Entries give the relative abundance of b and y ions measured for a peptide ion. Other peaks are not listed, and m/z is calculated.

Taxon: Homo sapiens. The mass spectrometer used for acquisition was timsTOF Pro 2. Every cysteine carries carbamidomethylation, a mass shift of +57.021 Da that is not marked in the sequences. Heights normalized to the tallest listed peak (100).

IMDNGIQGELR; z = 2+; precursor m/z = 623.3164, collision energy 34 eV
360.1588 ... 77 <b3>
417.2456 ... 66 <y3>
474.2671 ... 57 <y4>
531.2231 ... 45 <b5>
602.3256 ... 100 <y5>
644.3073 ... 54 <b6>
715.4097 ... 64 <y6>
772.4312 ... 95 <y7>
886.4741 ... 49 <y8>
1001.5010 ... 61 <y9>
1132.5415 ... 54 <y10>

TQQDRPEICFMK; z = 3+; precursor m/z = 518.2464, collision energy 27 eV
230.1135 ... 21 <b2>
278.1533 ... 26 <y2>
425.2217 ... 94 <y3>
598.2836 ... 53 <y9 2+>
629.3002 ... 30 <b5>
662.3129 ... 100 <y10 2+>
698.3364 ... 23 <y5>
726.3421 ... 43 <y11 2+>
726.3529 ... 60 <b6>

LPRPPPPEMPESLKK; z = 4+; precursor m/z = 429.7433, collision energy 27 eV
238.1656 ... 100 <y4 2+>
275.2078 ... 46 <y2>
351.2133 ... 57 <y6 2+>
367.2452 ... 41 <b3>
464.2980 ... 38 <b4>
475.3239 ... 89 <y4>
701.4192 ... 51 <y6>
832.4597 ... 65 <y7>
884.4988 ... 53 <b8>
961.5023 ... 63 <y8>

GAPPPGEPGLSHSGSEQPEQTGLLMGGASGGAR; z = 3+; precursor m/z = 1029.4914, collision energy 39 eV
226.1186 ... 100 <b3>
477.2456 ... 40 <b6>
575.2896 ... 17 <y7>
632.3110 ... 22 <y8>
729.3364 ... 14 <b16 2+>
751.3750 ... 28 <y16 2+>
763.3516 ... 17 <y9>
793.3657 ... 40 <b17 2+>
876.4356 ... 35 <y10>
1020.9665 ... 29 <b21 2+>
1046.5411 ... 24 <y12>
1106.0193 ... 51 <b23 2+>
1164.0559 ... 38 <y24 2+>
1431.1777 ... 23 <y30 2+>
1585.7241 ... 15 <b17>

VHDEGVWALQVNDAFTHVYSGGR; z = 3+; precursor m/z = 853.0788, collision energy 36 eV
237.1346 ... 54 <b2>
376.1939 ... 96 <y4>
412.1903 ... 51 <b7 2+>
438.7198 ... 77 <y8 2+>
481.2041 ... 97 <b4>
504.2509 ... 100 <b9 2+>
512.2540 ... 85 <y9 2+>
538.2256 ... 15 <b5>
539.2573 ... 69 <y5>
547.7725 ... 46 <y10 2+>
568.2802 ... 51 <b10 2+>
637.2940 ... 54 <b6>
638.3256 ... 40 <y6>
662.3074 ... 73 <y12 2+>
711.8417 ... 58 <y13 2+>
767.8679 ... 75 <b14 2+>
775.3846 ... 92 <y7>
775.8710 ... 76 <y14 2+>
832.4130 ... 89 <y15 2+>
867.9315 ... 63 <y16 2+>
876.4323 ... 51 <y8>
894.4105 ... 51 <b8>
960.4554 ... 45 <b17 2+>
960.9712 ... 78 <y17 2+>
1007.4945 ... 14 <b9>
1009.9896 ... 87 <b18 2+>
1010.5054 ... 72 <y18 2+>
1023.5007 ... 36 <y9>
1039.0161 ... 54 <y19 2+>
1135.5531 ... 45 <b10>
1161.0509 ... 63 <y21 2+>
1163.5480 ... 64 <b21 2+>
1209.5647 ... 51 <y11>
1323.6077 ... 45 <y12>
1422.6760 ... 6 <y13>

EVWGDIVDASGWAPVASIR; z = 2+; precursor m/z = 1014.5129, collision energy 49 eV
446.2722 ... 73 <y4>
472.2191 ... 60 <b4>
587.2460 ... 100 <b5>
642.3933 ... 47 <y6>
700.3301 ... 49 <b6>
713.4304 ... 44 <y7>
799.3985 ... 64 <b7>
899.5098 ... 38 <y8>
914.4254 ... 36 <b8>
956.5312 ... 31 <y9>
985.4625 ... 76 <b9>
1043.5632 ... 25 <y10>
1072.4945 ... 51 <b10>
1114.6003 ... 32 <y11>
1229.6273 ... 26 <y12>
1315.5953 ... 36 <b12>
1328.6957 ... 35 <y13>
1386.6324 ... 45 <b13>